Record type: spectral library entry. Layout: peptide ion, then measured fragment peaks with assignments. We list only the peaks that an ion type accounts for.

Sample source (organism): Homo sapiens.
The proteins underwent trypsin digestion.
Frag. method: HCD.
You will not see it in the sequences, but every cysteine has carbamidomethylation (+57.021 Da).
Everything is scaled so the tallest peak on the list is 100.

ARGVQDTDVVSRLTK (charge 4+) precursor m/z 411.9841
mz[384.237] = 100.0 (b4)
mz[703.448] = 99.0 (y6)
mz[147.113] = 86.8 (y1)
mz[129.103] = 82.2 (y1-18)
mz[604.380] = 76.1 (y5)
mz[356.242] = 73.0 (a4)
mz[130.087] = 57.5 (y1-17)
mz[352.228] = 54.0 (y6^2)
mz[459.277] = 49.2 (y8^2)
mz[101.072] = 47.9 (imm. Q)
mz[211.120] = 35.6 (b2-17)
mz[285.168] = 32.9 (b3)
mz[248.162] = 31.6 (y2)
mz[627.322] = 28.9 (b6)
mz[512.299] = 27.7 (b5)
mz[509.801] = 27.5 (y9^2)
mz[567.313] = 26.9 (y10^2)
mz[332.110] = 23.4 (int(DTD))
mz[802.523] = 18.7 (y7)
mz[314.099] = 18.6 (int(DTD-18))
mz[610.297] = 17.9 (b6-17)
mz[228.147] = 17.0 (b2)
mz[917.548] = 16.6 (y8)
mz[622.831] = 16.4 (y11-17^2)
mz[302.693] = 15.4 (y5^2)
mz[361.247] = 13.6 (y3)
mz[587.353] = 12.8 (y5-17)
mz[558.309] = 12.0 (y10-18^2)
mz[257.172] = 9.8 (a3)
mz[230.151] = 9.3 (y2-18)
mz[686.419] = 8.4 (y6-17)
mz[314.169] = 8.1 (b6^2)
mz[586.364] = 8.1 (y5-18)
Match confidence: 0.99